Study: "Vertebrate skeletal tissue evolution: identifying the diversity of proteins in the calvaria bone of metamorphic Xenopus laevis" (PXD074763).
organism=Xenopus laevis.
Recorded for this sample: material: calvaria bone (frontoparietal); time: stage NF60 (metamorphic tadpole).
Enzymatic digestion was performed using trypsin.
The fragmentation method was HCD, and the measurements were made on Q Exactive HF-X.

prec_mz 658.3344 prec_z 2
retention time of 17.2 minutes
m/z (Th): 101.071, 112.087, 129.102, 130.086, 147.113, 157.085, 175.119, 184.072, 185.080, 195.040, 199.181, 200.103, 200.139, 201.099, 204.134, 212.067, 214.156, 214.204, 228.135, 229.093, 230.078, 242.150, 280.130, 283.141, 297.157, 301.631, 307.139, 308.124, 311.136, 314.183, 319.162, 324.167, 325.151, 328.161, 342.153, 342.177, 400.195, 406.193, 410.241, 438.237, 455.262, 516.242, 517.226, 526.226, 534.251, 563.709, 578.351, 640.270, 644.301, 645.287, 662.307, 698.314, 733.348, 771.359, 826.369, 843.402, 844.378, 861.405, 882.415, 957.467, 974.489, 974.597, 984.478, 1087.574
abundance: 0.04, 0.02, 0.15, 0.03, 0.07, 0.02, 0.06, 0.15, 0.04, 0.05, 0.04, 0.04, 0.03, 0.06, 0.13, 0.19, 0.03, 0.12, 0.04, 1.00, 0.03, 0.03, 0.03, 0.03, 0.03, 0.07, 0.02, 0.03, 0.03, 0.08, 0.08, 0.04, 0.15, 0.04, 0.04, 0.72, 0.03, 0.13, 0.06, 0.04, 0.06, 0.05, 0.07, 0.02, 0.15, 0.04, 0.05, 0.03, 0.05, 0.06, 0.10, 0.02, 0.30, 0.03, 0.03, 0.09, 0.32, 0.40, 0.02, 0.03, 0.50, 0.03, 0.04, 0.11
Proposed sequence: NNLIQAQQSDGK - 0.99
Modifications: none
Monoisotopic mass: 1314.6528 Da
Error: +1.1 ppm
Intensity explained: 81%
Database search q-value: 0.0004
Neutral mass: 1314.654 Da
Interpreted peaks: Q immonium (101.071), y1-H2O (129.102), y1-NH3 (130.086), y1 (147.113), int QA (200.103), int NL-CO (200.139), a2 (201.099), y2 (204.134), b2-NH3 (212.067), int IQ-CO (214.156), int NL (228.135), b2 (229.093), int IQ (242.150), a3 (314.183), y3 (319.162), b3-H2O (324.167), b3-NH3 (325.151), int QAQ (328.161), b3 (342.177), y4 (406.193), b4-NH3 (438.237), b4 (455.262), y5-H2O (516.242), y5-NH3 (517.226), y5 (534.251), y6-H2O (644.301), y6-NH3 (645.287), y6 (662.307), y7 (733.348), y8-H2O (843.402), y8-NH3 (844.378), y8 (861.405), y9-NH3 (957.467), y9 (974.489), y10 (1087.574)